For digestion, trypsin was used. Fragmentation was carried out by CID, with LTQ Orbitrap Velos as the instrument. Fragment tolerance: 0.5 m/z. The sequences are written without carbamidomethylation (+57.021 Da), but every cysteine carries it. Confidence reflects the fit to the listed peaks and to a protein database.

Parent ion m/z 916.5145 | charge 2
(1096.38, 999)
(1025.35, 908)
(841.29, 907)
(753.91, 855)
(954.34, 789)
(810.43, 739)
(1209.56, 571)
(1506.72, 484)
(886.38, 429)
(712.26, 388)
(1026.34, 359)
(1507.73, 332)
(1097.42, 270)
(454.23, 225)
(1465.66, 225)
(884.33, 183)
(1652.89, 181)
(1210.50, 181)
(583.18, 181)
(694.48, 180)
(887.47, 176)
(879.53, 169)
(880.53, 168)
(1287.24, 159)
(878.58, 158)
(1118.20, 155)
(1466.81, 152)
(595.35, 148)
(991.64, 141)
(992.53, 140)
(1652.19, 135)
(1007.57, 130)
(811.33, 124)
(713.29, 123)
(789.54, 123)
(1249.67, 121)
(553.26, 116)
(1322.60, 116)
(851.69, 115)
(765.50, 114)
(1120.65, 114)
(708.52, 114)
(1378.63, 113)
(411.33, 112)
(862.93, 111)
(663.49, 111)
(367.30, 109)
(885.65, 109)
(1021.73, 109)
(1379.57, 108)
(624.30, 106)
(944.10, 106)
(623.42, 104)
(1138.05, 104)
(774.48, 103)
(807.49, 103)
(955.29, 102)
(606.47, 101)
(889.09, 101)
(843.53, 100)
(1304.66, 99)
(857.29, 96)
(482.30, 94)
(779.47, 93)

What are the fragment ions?
454.23 y3 +SWR(+6); 583.18 y4 +E; 712.26 y5 +E; 841.29 y6 +E; 954.34 y7 +L; 1025.35 y8 +A; 1096.38 y9 +A; 1209.56 y10 +L; 1322.60 y11 +L; 1506.72 y13 +PS; 753.91 y13^2; 810.43 y14^2 +L; 623.42 b6; 807.49 b8 +LA; 878.58 b9 +A; 991.64 b10 +L; 1120.65 b11 +E; 1249.67 b12 +E; 1378.63 b13 +E; 1465.66 b14 +S; 1304.66 y11-18; 789.54 b8-18; 482.30 a5; 595.35 a6; 708.52 a7; 779.47 a8; 713.29 y5 M+1; 955.29 y7 M+1; 1026.34 y8 M+1; 1097.42 y9 M+1; 1210.50 y10 M+1; 1379.57 b13 M+1; 1466.81 b14 M+1; 1507.73 y13 M+1

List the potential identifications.
LVLPSLLAALEEESWR(+6)
Match confidence: secure